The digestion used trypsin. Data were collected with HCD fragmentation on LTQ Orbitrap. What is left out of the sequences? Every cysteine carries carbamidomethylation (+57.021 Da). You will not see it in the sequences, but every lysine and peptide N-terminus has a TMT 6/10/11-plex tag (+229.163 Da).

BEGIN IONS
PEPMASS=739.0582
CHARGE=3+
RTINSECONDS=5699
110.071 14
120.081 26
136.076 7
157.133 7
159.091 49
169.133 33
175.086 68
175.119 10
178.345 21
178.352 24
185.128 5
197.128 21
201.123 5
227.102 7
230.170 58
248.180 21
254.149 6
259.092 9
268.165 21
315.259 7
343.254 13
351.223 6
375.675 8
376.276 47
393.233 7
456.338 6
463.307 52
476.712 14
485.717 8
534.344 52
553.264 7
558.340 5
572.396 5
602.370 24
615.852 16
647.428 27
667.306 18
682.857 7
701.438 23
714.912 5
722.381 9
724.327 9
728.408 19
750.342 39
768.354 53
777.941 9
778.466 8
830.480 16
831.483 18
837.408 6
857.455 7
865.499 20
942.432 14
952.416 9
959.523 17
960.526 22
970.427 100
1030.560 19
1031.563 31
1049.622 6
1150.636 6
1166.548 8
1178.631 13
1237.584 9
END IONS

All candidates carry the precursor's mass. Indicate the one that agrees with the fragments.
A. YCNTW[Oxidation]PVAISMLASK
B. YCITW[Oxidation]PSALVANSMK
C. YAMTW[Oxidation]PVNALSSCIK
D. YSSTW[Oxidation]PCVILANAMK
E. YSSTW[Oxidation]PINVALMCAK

Choose A, YCNTW[Oxidation]PVAISMLASK. Matching b and y ions: 14 for A, 3 for B, 2 for C, 2 for D and 2 for E.

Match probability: 0.90
Fragment assignments: Y immonium at 136.076, AI-CO internal at 157.133, W immonium at 159.091, PV-CO internal at 169.133, AI internal at 185.128, PV internal at 197.128, IS internal at 201.123, intact tag at 230.170, PVA internal at 268.165, y1 at 376.276, b1 at 393.233, y2 at 463.307, y3 at 534.344, b2 at 553.264, y4 at 647.428, b3 at 667.306, b4-H2O at 750.342, b4 at 768.354, y5 at 778.466, y6 at 865.499, a5 at 942.432, b5-H2O at 952.416, b5 at 970.427, y8 at 1049.622, b7 at 1166.548, b8 at 1237.584